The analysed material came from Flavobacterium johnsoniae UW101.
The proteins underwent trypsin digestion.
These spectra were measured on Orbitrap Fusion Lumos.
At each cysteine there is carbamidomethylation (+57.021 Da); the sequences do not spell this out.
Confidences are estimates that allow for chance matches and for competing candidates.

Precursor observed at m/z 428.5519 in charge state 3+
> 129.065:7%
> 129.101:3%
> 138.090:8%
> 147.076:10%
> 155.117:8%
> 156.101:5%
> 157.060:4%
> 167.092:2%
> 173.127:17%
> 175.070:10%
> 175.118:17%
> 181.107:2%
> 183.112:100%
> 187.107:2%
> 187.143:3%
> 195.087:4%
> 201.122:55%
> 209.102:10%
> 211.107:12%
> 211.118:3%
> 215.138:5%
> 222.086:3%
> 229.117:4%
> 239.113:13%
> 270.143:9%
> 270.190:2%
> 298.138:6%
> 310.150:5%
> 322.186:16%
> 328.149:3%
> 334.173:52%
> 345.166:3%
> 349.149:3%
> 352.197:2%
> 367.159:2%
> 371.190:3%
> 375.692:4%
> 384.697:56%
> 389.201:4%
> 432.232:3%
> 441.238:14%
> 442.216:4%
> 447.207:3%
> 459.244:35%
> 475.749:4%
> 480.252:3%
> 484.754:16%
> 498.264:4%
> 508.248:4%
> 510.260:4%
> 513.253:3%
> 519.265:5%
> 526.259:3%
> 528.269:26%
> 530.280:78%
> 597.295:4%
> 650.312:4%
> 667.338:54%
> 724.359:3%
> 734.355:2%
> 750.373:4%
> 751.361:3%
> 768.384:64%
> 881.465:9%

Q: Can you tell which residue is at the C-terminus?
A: Arginine [R].

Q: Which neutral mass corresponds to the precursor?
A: It is 1282.634 Da, since (m/z − 1.00728) × 3 gives that value.

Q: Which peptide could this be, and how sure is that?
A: EVSSITHAHFR (prob. 99%)

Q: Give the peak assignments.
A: 147.08 = internal SS-CO, 157.06 = internal SS-H2O, 175.07 = internal SS, 175.12 = y1, 181.11 = internal HA-CO, 187.11 = internal VS, 187.14 = internal IT-CO, 201.12 = a2, 209.10 = internal HA, 211.11 = b2-H2O, 211.12 = internal TH-CO, 215.14 = internal IT, 229.12 = b2, 239.11 = internal TH, 298.14 = b3-H2O, 310.15 = internal THA, 322.19 = y2, 334.17 = y5++, 352.20 = internal ITH, 375.69 = y6-H2O++, 384.70 = y6++, 389.20 = internal SSIT, 432.23 = y7-H2O++, 441.24 = y7++, 442.22 = y3-NH3, 447.21 = internal THAH, 459.24 = y3, 475.75 = y8-H2O++, 484.75 = y8++, 513.25 = y4-NH3, 519.27 = y9-H2O++, 528.27 = y9++, 530.28 = y4, 650.31 = y5-NH3, 667.34 = y5, 750.37 = y6-H2O, 751.36 = y6-NH3, 768.38 = y6, 881.47 = y7